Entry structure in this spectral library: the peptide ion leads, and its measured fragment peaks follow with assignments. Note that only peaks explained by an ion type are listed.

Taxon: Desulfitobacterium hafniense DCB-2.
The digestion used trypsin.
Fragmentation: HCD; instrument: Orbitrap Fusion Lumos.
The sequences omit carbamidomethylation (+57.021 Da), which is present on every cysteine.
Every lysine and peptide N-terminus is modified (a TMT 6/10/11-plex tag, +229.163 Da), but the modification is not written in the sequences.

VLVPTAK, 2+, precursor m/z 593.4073
230.172|100 (cleaved tag);301.247|36 (a1);329.242|55 (b1);376.280|14 (y1);414.332|8 (a2);442.327|53 (b2);447.317|10 (y2);513.401|5 (a3);541.396|15 (b3);548.366|6 (y3)
645.420|42 (y4);744.488|6 (y5);857.572|4 (y6)
Est. probability: 99%